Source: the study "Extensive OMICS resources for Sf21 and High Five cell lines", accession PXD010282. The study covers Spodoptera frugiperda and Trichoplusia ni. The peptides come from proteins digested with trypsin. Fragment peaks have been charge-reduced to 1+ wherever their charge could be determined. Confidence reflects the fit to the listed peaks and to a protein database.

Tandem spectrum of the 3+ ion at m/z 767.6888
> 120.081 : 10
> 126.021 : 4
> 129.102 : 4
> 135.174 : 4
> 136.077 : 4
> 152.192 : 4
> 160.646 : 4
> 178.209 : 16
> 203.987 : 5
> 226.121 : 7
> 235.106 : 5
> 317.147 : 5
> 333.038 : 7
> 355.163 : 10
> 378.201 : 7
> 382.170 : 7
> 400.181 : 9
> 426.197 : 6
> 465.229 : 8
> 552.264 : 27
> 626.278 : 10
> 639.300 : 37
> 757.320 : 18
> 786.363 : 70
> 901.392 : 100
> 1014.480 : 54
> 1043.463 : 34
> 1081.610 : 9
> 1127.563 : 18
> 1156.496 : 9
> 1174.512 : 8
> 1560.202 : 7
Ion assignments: 120.081 imm F, 129.102 y1-H2O, 226.121 PQ internal, 317.147 b4, 355.163 PQE internal, 378.201 y4, 400.181 b5-H2O, 465.229 y5, 552.264 y6, 626.278 b7-NH3, 639.300 y7, 786.363 y8, 901.392 y9, 1014.480 y10, 1043.463 b11, 1127.563 y11, 1156.496 b12-H2O, 1174.512 b12
Matches: {"SGATTPQEAAEMLLDFSSSSGSK": "90%"}
Mods: none | Chemical formula: C95H153N25O39S | Calculated monoisotopic mass: 2300.0478 Da | Precursor error: -1.4 ppm | Share of listed intensity explained: 81% | Neutral mass: 2300.045 Da